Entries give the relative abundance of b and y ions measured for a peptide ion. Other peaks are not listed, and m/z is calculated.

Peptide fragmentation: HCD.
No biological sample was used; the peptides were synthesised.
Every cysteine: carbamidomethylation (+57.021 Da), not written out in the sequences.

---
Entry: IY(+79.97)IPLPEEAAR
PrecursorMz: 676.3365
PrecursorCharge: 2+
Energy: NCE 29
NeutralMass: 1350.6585
mz: [317.193,357.121,441.738,446.236,470.205,498.280,567.258,672.331,680.342,785.415,882.468,995.552,1238.582]
height: [1,65,3,1,38,7,3,29,5,4,100,15,4]
label: ["y3+","b2+","y8++","y4+","b3+","y9++","b4+","y6+","b5+","y7+","y8+","y9+","y10+"]

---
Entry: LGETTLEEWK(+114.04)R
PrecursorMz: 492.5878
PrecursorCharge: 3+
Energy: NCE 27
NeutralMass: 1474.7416
mz: [171.113,175.119,300.155,302.172,366.693,401.203,417.257,431.214,487.756,502.251,538.280,588.804,603.336,615.335,653.325,681.836,732.379,744.377,861.421,974.505,1075.553,1176.601]
height: [33,23,11,11,4,3,37,7,10,18,13,24,77,8,22,75,94,6,100,33,15,5]
label: ["b2+","y1+","b3+","y3++","y4++","b4+","y2+","y5++","y6++","b5+","y7++","y8++","y3+","b6+","y9++","y10++","y4+","b7+","y5+","y6+","y7+","y8+"]

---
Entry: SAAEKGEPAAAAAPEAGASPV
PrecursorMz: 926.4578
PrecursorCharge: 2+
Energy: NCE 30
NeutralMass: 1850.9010
mz: [215.139,302.171,492.243,501.267,527.762,673.315,676.328,727.362,740.357,798.399,912.442,983.479,1054.516,1125.553,1179.600,1351.649,1479.707,1550.745,1637.777]
height: [100,26,8,4,5,17,3,28,5,6,8,6,11,38,4,4,4,4,7]
label: ["y2+","y3+","b11++","y6+","b12++","b7+","b15++","y8+","b17++","y9+","b10+","b11+","b12+","b13+","y14+","b15+","b17+","b18+","b19+"]

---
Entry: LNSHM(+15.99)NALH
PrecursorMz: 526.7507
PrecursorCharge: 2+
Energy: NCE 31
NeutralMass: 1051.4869
mz: [156.077,228.134,269.161,300.134,369.671,413.187,470.209,601.276,784.341,825.367,897.425]
height: [100,7,5,3,3,13,11,5,10,7,8]
label: ["y1+","b2+","y2+","b5++","y6++","y7++","y8++","y5+","b7+","y7+","b8+"]

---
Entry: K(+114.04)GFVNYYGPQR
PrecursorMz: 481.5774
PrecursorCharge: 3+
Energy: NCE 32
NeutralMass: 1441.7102
mz: [175.119,200.619,229.130,300.167,303.178,310.661,400.230,447.235,457.252,546.303,620.315,660.346,783.378,823.410,897.421]
height: [9,7,4,3,4,2,18,16,100,13,41,25,7,17,2]
label: ["y1+","y3++","y4++","b2+","y2+","y5++","y3+","b3+","y4+","b4+","y5+","b5+","y6+","b6+","y7+"]

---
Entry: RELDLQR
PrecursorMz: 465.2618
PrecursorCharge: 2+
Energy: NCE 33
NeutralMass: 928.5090
mz: [175.119,286.151,303.178,399.235,416.262,514.262,531.289,627.346,644.373,755.405,773.415]
height: [46,11,3,9,68,100,7,31,24,23,25]
label: ["y1+","b2+","y2+","b3+","y3+","b4+","y4+","b5+","y5+","b6+","y6+"]

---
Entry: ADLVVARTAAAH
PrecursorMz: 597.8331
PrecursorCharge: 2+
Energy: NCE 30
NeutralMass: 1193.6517
mz: [156.077,187.071,227.114,298.151,300.155,398.725,399.224,448.259,470.236,498.292,504.801,562.315,626.337,697.374,796.442,895.511,897.515,968.552,1008.595,1039.589]
height: [100,5,25,7,40,8,18,13,4,3,54,9,7,30,46,20,7,25,2,77]
label: ["y1+","b2+","y2+","y3+","b3+","y8++","b4+","y9++","y5+","b5+","y10++","y11++","y6+","y7+","y8+","y9+","b9+","b10+","y10+","b11+"]

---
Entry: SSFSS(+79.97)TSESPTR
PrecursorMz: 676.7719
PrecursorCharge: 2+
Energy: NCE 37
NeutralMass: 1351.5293
mz: [175.071,175.119,276.167,322.140,373.219,409.172,460.251,589.294,676.326,777.374,944.372,1031.404]
height: [21,34,4,9,44,5,80,35,100,41,8,3]
label: ["b2+","y1+","y2+","b3+","y3+","b4+","y4+","y5+","y6+","y7+","y8+","y9+"]